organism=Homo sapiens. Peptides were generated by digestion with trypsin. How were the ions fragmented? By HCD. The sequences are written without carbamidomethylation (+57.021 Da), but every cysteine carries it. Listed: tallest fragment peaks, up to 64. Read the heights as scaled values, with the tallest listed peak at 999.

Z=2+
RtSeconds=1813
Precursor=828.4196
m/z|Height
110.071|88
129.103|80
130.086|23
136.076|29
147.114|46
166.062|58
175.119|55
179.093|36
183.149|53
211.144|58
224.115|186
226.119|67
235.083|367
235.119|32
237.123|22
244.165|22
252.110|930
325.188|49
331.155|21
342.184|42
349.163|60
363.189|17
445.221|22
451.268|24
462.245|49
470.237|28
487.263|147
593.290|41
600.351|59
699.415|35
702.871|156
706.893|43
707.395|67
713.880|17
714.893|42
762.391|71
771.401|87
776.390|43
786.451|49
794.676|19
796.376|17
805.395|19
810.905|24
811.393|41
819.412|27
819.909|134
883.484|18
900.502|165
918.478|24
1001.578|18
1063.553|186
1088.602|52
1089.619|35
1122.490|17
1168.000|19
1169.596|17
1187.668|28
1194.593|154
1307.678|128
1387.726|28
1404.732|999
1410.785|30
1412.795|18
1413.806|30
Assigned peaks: 1404.732: y13, 252.110: b2, 235.083: b2-NH3, 224.115: a2, 1063.553: y10, 900.502: y9, 702.871: y13^2, 1194.593: y11, 487.263: y5, 819.909: p-NH3^2, 1307.678: y12, 110.071: imm H, 771.401: y14^2, 762.391: y14-H2O^2, 349.163: b3, 600.351: y6, 211.144: PL internal, 175.119: y1, 183.149: PL-CO internal, 462.245: b4, 786.451: y8, 342.184: PLM internal, 593.290: b5, 699.415: y7, 235.119: HP internal, 136.076: imm Y, 470.237: y5-NH3, 819.412: p-H2O^2, 445.221: b4-NH3, 331.155: b3-H2O
Sequences that fit:
* NHPLMYNSVLPTGGR	99%
Monoisotopic mass: 1654.8250 Da
Intensity explained: 80%
Bonds covered: 11 of 14
Source protein: Semaphorin-3B (SEMA3B, Q13214)